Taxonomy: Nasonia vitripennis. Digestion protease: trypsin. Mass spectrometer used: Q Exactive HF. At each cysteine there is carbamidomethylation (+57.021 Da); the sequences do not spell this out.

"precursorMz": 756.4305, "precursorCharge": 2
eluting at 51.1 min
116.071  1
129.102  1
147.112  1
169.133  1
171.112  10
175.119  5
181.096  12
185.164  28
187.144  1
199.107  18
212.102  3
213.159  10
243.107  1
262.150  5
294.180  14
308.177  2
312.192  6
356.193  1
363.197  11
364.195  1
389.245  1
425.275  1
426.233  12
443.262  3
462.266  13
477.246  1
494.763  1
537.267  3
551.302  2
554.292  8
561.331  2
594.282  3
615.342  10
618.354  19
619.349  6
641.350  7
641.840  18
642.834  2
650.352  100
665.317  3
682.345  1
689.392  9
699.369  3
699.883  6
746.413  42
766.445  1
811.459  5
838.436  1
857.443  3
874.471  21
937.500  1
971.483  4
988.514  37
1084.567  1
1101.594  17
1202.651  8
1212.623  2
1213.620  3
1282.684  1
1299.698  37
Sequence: IVPTLNQGAGVVTSR
Chance of being right: 99%
Competing matches: nothing close
Explained intensity: 89%
Bond coverage: 14 of 14
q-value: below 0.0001
Protein match: Acetyl-CoA hydrolase (A0A7M7QU47)
Organism: Nasonia vitripennis
Measured neutral mass: 1510.846 Da
Order not shown by the fragments: none
Matched peaks:
116.071  1 = none
129.102  1 = none
147.112  1 = none
169.133  1 = none
171.112  10 = internal PT-CO
175.119  5 = y1
181.096  12 = internal PT-H2O
185.164  28 = a2
187.144  1 = none
199.107  18 = internal PT
212.102  3 = none
213.159  10 = b2
243.107  1 = internal NQ
262.150  5 = y2
294.180  14 = internal PTL-H2O
308.177  2 = none
312.192  6 = internal PTL
356.193  1 = internal LNQ
363.197  11 = y3
364.195  1 = none
389.245  1 = none
425.275  1 = none
426.233  12 = internal PTLN
443.262  3 = none
462.266  13 = y4
477.246  1 = none
494.763  1 = y10++
537.267  3 = none
551.302  2 = y11++
554.292  8 = internal PTLNQ
561.331  2 = y5
594.282  3 = none
615.342  10 = none
618.354  19 = y6
619.349  6 = none
641.350  7 = y13-H2O++
641.840  18 = y13-NH3++
642.834  2 = none
650.352  100 = y13++
665.317  3 = none
682.345  1 = none
689.392  9 = y7
699.369  3 = none
699.883  6 = y14++
746.413  42 = y8
766.445  1 = b7
811.459  5 = none
838.436  1 = none
857.443  3 = y9-NH3
874.471  21 = y9
937.500  1 = none
971.483  4 = y10-NH3
988.514  37 = y10
1084.567  1 = y11-NH3
1101.594  17 = y11
1202.651  8 = y12
1212.623  2 = none
1213.620  3 = none
1282.684  1 = none
1299.698  37 = y13